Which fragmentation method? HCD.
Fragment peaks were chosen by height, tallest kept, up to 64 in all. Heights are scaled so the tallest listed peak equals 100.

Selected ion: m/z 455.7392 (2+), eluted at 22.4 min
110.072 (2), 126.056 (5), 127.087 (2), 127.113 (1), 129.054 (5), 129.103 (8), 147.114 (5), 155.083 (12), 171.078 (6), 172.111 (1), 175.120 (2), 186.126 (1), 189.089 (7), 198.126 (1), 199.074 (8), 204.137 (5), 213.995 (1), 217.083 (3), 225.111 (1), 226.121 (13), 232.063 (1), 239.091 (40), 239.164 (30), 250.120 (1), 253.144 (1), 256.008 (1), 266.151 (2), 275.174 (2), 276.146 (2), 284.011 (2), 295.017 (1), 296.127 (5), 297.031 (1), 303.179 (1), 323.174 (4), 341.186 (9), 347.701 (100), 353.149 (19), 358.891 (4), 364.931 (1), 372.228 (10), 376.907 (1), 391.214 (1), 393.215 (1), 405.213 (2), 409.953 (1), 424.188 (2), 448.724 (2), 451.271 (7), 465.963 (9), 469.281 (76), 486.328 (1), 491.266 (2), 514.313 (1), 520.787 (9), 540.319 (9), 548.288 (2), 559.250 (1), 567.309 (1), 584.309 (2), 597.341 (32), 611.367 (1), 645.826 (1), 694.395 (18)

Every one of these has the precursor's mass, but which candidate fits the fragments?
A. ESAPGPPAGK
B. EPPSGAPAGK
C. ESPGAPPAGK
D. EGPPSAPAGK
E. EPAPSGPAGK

C, namely ESPGAPPAGK. Matched b and y ions: 9 for A, 5 for B, 11 for C, 5 for D and 5 for E.

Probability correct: 0.99
Annotation:
ion	m/z
PG-28 internal	127.087
y1-18	129.103
y1	147.114
PG internal	155.083
y2-18	186.126
a2	189.089
b2-18	199.074
y2	204.137
b2	217.083
PGA internal	226.121
APP internal	266.151
y3	275.174
b3-18	296.127
PGAP internal	323.174
y8^2	347.701
b4-18	353.149
y4	372.228
y9^2	391.214
b5-18	424.188
y5	469.281
PGAPPA internal	491.266
y6	540.319
y7	597.341
y8	694.395